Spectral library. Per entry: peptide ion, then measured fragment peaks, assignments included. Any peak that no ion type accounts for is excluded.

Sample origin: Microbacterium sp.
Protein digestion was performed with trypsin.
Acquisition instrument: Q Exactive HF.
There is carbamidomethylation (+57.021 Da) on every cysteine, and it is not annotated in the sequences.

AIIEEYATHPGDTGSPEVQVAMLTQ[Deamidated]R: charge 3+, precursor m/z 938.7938
199.108 357 internal PE-CO
215.139 113 internal LT
227.102 991 internal PE
228.134 145 internal VQ
235.119 105 internal HP
243.134 369 internal IE
298.212 394 b3
314.134 306 internal SPE
326.171 283 internal PEV
405.207 250 y3
427.254 85 b4
454.229 131 internal PEVQ
518.293 265 y4
556.303 101 b5
649.341 436 y5
720.372 999 y6
819.441 774 y7
947.499 820 y8
1028.503 81 b9
1046.559 454 y9
1272.677 648 y11
1416.722 108 y13
1542.699 329 b15
1786.877 470 y17
Est. probability: 95%

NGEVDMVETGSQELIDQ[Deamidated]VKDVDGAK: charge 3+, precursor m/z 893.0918
187.071 71 internal GE
201.124 49 y2-NH3
229.120 72 internal EV
247.076 71 internal DM
275.171 327 y3
283.103 56 b3-H2O
284.089 219 b3-NH3
301.115 999 b3
346.143 155 internal VDM
390.201 68 y4
400.184 65 b4
489.270 165 y5
604.295 162 y6
629.219 52 b6-NH3
732.390 67 y7
745.329 49 b7
831.460 48 y8
960.500 62 y9
1075.525 303 y10
1188.603 174 y11
1301.696 76 y12
1430.745 51 y13
Est. probability: 98%